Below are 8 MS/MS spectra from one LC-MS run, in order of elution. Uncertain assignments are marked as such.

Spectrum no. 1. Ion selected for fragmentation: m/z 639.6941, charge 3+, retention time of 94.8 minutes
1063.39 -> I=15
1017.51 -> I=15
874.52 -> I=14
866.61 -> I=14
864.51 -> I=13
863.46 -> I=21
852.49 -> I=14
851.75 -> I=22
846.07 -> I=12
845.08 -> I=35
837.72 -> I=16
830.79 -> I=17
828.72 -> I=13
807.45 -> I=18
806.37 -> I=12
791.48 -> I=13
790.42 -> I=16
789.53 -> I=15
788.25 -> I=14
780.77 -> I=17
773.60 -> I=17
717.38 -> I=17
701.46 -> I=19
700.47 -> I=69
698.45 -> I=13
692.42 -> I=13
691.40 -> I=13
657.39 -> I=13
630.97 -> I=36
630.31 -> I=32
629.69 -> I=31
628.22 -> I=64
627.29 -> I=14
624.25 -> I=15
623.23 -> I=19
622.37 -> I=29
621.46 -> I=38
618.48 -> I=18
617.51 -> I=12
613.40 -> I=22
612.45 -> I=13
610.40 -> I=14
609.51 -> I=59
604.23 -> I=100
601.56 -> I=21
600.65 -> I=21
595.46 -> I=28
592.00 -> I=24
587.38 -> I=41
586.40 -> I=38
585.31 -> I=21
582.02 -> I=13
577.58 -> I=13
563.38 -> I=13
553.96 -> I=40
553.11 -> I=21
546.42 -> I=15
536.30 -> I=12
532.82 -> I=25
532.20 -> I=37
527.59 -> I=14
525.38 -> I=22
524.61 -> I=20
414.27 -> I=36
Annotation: 587.38 y5+, 700.47 y6+, 863.46 y7+, 546.42 y9++, 585.31 b5+, 698.45 b6+, 609.51 b10++, 837.72 b14++, 701.46 y6+ iso1, 864.51 y7+ iso1
Suggested sequence: LSKLE[+14.0157]LQNNYLTELPK
Confidence in the match: 60%
Could also be: LSK[+14.0157]LELQNNYLTELPK 25%; none of these 15%
These differ only in where the modification sits.

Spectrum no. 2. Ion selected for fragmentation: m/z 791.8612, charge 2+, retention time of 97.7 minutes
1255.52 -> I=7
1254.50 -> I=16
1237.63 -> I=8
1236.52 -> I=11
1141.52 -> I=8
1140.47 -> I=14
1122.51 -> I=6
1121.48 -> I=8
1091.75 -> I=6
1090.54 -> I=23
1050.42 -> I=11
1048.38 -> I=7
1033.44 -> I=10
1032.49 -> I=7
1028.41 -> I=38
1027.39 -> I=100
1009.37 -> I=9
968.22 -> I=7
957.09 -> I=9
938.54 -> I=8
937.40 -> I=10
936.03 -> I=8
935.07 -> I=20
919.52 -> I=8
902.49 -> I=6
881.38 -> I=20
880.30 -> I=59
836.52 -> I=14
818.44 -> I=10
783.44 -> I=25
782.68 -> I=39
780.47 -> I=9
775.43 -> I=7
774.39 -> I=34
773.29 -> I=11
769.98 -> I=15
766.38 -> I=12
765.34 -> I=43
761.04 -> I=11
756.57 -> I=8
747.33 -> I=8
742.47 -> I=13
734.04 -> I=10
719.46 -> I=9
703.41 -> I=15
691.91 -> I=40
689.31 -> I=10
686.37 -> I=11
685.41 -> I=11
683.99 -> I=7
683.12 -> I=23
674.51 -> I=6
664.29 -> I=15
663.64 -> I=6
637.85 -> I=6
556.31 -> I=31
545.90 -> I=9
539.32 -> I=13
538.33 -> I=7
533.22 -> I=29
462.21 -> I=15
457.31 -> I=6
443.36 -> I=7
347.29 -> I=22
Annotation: 347.29 y3+, 462.21 y4+, 533.22 y5+, 664.29 y6+, 765.34 y7+, 880.30 y8+, 1027.39 y9+, 1140.47 y10+, 1254.50 y11+, 691.91 y12++, 742.47 y13++, 443.36 b4+, 556.31 b5+, 703.41 b6+, 818.44 b7+, 919.52 b8+, 1050.42 b9+, 1121.48 b10+, 1236.52 b11+, 747.33 y7-H2O+, 1009.37 y9-H2O+, 538.33 b5-H2O+, 539.32 b5-NH3+, 685.41 b6-H2O+, 902.49 b8-NH3+, 1032.49 b9-H2O+, 1033.44 b9-NH3+, 782.68 p-H2O++, 766.38 y7+ iso1, 881.38 y8+ iso1, 1028.41 y9+ iso1, 1141.52 y10+ iso1, 1237.63 b11+ iso1, 1255.52 y11+ iso1
Suggested sequence: VTQNLFDTMADN[+0.9840]GR
Confidence in the match: 95%

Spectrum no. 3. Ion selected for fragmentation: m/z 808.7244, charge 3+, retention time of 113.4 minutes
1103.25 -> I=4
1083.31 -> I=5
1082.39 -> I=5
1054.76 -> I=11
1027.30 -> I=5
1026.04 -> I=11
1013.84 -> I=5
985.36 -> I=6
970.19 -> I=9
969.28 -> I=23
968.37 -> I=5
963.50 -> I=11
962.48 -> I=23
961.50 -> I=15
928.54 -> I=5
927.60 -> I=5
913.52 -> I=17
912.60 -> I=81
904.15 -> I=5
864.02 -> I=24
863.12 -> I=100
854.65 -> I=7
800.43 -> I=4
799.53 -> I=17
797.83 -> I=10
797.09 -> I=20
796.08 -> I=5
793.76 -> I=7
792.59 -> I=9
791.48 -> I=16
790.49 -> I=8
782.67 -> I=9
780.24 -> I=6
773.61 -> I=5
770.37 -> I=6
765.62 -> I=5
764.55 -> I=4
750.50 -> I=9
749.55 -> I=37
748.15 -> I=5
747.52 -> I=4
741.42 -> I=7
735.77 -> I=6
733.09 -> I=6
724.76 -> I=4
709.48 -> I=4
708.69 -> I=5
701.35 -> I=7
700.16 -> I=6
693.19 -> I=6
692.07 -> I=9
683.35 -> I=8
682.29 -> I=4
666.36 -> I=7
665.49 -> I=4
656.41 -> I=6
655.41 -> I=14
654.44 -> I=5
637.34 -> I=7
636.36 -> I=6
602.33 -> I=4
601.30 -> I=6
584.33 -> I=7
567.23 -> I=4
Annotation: 655.41 y5+, 770.37 y6+, 692.07 y12++, 749.55 y13++, 863.12 y15++, 912.60 y16++, 1026.04 y18++, 1054.76 y19++, 601.30 b6+, 797.09 y14-H2O++, 969.28 y17++ or y8+, 656.41 y5+ iso1
Suggested sequence: DSNGNLVNIN[+0.9840]NADIQADPFVHR
Confidence in the match: 35%
Could also be: DSNGNLVNINN[+0.9840]ADIQADPFVHR 30%; DSNGNLVNINNADIQ[+0.9840]ADPFVHR 15%; DSNGNLVN[+0.9840]INNADIQADPFVHR 10%; none of these 10%
These differ only in where the modification sits.

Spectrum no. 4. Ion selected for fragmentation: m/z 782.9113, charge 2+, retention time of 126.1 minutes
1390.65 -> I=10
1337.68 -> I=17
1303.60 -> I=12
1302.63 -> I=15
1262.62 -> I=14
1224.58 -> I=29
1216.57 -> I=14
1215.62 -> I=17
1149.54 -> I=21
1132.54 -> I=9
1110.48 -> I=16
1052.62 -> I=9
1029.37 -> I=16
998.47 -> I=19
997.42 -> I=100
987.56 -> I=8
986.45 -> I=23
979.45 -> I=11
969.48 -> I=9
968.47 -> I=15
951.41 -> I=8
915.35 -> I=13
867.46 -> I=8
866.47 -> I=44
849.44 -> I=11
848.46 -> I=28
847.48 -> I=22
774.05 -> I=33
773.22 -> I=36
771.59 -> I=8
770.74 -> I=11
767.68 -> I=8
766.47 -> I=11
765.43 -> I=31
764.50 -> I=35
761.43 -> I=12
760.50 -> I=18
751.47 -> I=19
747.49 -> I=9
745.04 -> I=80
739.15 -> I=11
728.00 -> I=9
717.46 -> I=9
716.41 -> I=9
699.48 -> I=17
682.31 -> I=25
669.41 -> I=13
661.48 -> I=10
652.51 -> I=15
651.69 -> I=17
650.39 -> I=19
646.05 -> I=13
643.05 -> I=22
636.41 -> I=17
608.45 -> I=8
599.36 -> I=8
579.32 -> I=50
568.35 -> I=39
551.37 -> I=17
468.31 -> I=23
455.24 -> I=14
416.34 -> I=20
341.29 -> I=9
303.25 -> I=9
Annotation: 303.25 y2+, 416.34 y3+, 579.32 y4+, 650.39 y5+, 751.47 y6+, 866.47 y7+, 997.42 y8+, 1110.48 y9+, 1224.58 y10+, 1337.68 y11+, 669.41 y11++, 341.29 b3+, 455.24 b4+, 568.35 b5+, 699.48 b6+, 915.35 b8+, 986.45 b9+, 1149.54 b10+, 1262.62 b11+, 1390.65 b12+, 848.46 y7-H2O+, 979.45 y8-H2O+, 551.37 b5-NH3+, 682.31 b6-NH3+, 968.47 b9-H2O+, 1132.54 b10-NH3+, 867.46 y7+ iso1, 987.56 b9+ iso1, 998.47 y8+ iso1
Suggested sequence: [+57.0215]-GLLNIMDTAYIQR
Confidence in the match: 70%
Could also be: none of these 30%

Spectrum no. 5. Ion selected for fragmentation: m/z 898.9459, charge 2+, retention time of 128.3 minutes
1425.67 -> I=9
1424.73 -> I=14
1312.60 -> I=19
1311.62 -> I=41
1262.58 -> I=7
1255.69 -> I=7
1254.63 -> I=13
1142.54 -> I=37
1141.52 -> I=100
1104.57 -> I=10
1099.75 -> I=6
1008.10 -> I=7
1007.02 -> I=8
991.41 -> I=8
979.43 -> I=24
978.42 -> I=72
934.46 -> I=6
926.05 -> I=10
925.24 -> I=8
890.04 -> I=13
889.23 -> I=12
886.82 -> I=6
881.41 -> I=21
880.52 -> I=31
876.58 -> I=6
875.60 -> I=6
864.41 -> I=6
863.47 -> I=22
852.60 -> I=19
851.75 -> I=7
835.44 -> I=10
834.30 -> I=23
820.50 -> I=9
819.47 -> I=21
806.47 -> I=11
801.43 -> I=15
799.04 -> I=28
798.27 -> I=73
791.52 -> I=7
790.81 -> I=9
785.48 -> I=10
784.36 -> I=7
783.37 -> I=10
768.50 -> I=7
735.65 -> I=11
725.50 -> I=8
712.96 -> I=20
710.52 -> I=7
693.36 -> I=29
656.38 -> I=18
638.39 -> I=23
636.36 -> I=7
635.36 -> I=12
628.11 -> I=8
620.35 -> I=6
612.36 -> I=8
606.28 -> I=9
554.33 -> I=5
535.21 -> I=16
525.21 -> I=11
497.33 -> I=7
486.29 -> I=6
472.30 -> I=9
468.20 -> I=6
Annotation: 535.21 y4+, 606.28 y5+, 693.36 y6+, 806.47 y7+, 863.47 y8+, 978.42 y9+, 1141.52 y10+, 1254.63 y11+, 1311.62 y12+, 1424.73 y13+, 712.96 y13++, 486.29 b5+, 656.38 b7+, 819.47 b8+, 934.46 b9+, 991.41 b10+, 1104.57 b11+, 1262.58 b13+, 468.20 b5-H2O+, 525.21 b6-H2O+, 638.39 b7-H2O+, 801.43 b8-H2O+, 890.04 p-H2O++, 820.50 b8+ iso1, 864.41 y8+ iso1, 979.43 y9+ iso1, 1142.54 y10+ iso1, 1255.69 y11+ iso1, 1312.60 y12+ iso1, 1425.67 y13+ iso1
Suggested sequence: TDGVLGLYN[+0.9840]GLSASIC[+57.0215]R
Confidence in the match: 98%

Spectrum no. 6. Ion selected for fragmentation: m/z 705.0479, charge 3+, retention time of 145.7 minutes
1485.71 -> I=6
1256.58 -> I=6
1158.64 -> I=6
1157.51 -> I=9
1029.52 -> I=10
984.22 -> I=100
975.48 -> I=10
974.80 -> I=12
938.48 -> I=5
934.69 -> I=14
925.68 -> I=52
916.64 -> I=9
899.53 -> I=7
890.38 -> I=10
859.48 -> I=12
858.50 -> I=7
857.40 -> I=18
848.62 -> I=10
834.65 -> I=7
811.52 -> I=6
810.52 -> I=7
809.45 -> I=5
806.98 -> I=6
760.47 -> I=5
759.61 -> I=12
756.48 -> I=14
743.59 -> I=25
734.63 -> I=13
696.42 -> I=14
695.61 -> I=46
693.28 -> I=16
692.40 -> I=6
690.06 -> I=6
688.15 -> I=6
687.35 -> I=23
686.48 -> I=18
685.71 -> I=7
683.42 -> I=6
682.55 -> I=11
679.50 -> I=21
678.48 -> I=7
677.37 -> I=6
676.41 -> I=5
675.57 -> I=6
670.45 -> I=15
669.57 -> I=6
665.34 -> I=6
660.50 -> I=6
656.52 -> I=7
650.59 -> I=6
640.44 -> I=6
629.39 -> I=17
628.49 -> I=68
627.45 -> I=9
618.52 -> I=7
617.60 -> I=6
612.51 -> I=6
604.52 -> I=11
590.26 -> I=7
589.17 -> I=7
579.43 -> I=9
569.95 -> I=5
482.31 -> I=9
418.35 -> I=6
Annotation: 418.35 y4+, 628.49 y6+, 756.48 y7+, 857.40 y8+, 618.52 b6+, 859.48 b8+, 916.64 b9+, 1029.52 b10+, 1157.51 b11+, 579.43 b11++, 1256.58 b12+, 679.50 b13++, 1485.71 b14+, 743.59 b14++, 848.62 b16++, 934.69 b18++, 984.22 b19++, 938.48 y9-H2O+, 670.45 b13-H2O++, 734.63 b14-H2O++, 925.68 b18-H2O++, 629.39 y6+ iso1, 858.50 y8+ iso1, 1158.64 b11+ iso1
Suggested sequence: ALDFGNLQGLQVTQPITAVQ
Confidence in the match: 90%

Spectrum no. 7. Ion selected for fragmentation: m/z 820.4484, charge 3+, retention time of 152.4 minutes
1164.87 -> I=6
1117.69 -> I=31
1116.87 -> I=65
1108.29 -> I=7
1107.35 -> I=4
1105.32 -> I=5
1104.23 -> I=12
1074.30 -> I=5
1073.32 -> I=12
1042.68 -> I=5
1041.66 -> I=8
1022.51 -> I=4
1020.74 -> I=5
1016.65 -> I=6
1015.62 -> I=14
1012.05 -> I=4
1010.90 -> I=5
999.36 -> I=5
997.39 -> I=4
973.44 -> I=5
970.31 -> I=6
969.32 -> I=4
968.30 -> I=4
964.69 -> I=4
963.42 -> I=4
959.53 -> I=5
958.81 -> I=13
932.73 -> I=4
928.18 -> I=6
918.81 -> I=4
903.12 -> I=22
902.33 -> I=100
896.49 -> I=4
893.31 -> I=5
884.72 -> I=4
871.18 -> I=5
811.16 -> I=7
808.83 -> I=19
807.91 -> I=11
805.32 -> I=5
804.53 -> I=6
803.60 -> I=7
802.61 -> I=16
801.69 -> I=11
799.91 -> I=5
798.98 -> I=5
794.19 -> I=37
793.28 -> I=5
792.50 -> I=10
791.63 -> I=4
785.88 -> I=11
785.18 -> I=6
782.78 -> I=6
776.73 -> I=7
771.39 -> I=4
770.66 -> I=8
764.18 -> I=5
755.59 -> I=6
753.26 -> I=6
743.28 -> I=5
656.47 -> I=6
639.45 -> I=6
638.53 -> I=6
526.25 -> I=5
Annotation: 902.33 y17++, 958.81 y18++, 1015.62 y19++, 1073.32 y20++, 1116.87 y21++, 656.47 b6+, 802.61 b15++
Suggested sequence: LLSDNLPPTVFVHGLHPVTSTTL via the M+1 peak
Confidence in the match: 98%

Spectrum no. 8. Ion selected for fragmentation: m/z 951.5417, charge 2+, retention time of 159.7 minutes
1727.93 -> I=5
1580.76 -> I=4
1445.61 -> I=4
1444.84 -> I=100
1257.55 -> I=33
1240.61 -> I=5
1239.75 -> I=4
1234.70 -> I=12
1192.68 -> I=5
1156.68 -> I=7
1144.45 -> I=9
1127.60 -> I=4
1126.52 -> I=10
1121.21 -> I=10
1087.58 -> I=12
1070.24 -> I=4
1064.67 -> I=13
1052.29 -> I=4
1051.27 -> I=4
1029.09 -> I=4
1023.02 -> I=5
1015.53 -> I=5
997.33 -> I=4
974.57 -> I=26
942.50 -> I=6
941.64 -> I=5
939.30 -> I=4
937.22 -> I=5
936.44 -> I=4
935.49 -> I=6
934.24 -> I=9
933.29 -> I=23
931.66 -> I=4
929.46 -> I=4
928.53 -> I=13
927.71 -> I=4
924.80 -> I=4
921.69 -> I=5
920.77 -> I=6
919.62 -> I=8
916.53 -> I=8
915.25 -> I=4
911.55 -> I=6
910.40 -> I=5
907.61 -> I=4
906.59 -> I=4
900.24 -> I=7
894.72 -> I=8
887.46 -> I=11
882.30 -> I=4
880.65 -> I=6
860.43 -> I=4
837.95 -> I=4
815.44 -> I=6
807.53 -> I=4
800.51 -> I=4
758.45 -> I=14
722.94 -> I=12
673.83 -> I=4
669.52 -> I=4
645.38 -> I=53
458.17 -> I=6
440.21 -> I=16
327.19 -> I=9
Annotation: 645.38 y5+, 758.45 y6+, 887.46 y7+, 974.57 y8+, 1087.58 y9+, 1234.70 y10+, 1444.84 y12+, 722.94 y12++, 458.17 b4+, 815.44 b7+, 928.53 b8+, 1015.53 b9+, 1144.45 b10+, 1257.55 b11+, 1580.76 b14+, 1727.93 b15+, 327.19 b3-H2O+, 440.21 b4-H2O+, 910.40 b8-H2O+, 1126.52 b10-H2O+, 1239.75 b11-H2O+, 1240.61 b11-NH3+, 942.50 p-H2O++, 929.46 b8+ iso1, 1127.60 b10-H2O+ iso1
Suggested sequence: [+57.0215]-ADTIPIFLSEIPLLFR
Confidence in the match: 65%
Could also be: none of these 35%

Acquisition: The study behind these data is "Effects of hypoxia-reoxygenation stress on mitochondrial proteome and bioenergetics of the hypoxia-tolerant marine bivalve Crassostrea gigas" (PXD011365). The specimen is from Magallana gigas. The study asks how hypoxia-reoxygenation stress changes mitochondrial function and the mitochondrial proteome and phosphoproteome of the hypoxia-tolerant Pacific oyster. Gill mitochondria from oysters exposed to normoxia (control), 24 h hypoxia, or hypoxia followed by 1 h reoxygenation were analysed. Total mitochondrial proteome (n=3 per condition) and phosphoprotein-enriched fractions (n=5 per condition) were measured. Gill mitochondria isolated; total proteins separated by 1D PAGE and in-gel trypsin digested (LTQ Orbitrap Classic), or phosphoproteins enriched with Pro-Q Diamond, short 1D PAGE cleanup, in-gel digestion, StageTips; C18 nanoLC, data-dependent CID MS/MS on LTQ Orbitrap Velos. Cleaved with trypsin. Which fragmentation method? CID. Fragment m/z values are accurate only to about 0.5.